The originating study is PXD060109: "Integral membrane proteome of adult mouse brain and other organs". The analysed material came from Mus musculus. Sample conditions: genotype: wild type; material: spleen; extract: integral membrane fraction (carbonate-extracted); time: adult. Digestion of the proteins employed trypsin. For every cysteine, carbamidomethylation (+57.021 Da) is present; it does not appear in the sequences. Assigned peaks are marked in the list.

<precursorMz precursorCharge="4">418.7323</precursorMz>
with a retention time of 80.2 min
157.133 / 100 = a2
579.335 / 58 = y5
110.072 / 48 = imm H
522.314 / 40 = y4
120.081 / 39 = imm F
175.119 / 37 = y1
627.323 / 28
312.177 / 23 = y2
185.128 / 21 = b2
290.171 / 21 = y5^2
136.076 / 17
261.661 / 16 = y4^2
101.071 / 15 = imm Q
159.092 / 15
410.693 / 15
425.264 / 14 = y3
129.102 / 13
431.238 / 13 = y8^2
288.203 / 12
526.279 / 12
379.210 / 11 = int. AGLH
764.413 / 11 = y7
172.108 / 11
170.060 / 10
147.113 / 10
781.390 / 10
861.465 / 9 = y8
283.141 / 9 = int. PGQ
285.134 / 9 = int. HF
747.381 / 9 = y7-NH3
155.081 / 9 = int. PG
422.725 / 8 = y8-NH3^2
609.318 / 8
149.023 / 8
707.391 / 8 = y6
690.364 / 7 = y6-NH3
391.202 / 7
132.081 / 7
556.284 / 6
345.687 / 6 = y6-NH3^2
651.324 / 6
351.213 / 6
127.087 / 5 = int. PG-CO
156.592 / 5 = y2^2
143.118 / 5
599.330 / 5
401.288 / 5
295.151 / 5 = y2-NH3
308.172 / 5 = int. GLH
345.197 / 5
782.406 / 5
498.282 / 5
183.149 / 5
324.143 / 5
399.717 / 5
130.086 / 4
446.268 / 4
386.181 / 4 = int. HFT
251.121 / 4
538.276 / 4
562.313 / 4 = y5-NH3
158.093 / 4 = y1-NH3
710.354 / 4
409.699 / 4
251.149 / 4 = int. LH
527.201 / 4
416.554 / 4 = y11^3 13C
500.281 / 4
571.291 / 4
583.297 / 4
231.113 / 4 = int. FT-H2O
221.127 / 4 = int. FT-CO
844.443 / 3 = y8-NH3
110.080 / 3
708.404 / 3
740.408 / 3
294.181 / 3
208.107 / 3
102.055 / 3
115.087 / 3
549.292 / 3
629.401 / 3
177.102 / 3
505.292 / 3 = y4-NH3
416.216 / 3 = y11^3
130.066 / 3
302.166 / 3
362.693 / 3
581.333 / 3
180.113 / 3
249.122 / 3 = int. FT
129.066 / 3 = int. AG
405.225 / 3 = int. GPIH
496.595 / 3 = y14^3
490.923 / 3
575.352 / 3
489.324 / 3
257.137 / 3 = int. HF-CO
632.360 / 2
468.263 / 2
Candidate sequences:
* ALAGLHFTPGQGPIHR 0.99
PTMs: none; Molecular formula: C76H118N24O19; Theoretical neutral mass: 1670.9005 Da; Mass error: -0.2 ppm; Matched intensity: 64%; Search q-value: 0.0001